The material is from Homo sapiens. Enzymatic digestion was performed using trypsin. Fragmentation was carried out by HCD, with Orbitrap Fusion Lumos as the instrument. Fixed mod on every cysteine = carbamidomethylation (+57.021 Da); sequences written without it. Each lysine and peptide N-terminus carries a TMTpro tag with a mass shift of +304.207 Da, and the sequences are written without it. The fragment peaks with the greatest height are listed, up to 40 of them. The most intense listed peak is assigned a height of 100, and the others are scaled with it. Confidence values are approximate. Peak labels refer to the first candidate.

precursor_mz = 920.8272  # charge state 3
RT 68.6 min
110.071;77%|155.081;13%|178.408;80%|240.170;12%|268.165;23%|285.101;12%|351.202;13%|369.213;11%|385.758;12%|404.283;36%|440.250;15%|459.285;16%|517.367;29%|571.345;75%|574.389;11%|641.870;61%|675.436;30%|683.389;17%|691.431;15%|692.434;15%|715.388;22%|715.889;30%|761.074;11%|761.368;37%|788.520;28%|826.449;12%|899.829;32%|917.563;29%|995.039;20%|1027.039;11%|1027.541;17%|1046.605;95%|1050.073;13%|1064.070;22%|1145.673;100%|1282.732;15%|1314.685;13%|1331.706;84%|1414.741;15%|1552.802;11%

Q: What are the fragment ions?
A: 571.35 [y6], 1331.71 [y13], 404.28 [b1], 517.37 [b2], 574.39 [b3], 675.44 [b4], 788.52 [b5], 917.56 [b6], 1046.61 [b7], 1145.67 [b8], 1282.73 [b9], 641.87 [b9++], 715.39 [b10++], 1027.04 [b16++], 1314.69 [y13-NH3], 1414.74 [y14-CH4SO], 155.08 [int(PG)], 268.17 [int(PGI)], 285.10 [int(HM(ox))], 369.21 [int(PGIT)], 440.25 [int(PGITA)], 110.07 [immonium H], 715.89 [b10++ M+1], 1027.54 [b16++ M+1]

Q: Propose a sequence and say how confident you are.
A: VIGTLEEVHM(ox)PQNGINHPGITAL 0.99

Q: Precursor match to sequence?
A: The error is -0.1 ppm, given a calculated m/z of 920.8273.

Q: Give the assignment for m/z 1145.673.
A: The peak at m/z 1145.673 belongs to b8, i.e. the first 8 residues (VIGTLEEV), charge 1+.

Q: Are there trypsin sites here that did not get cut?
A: No.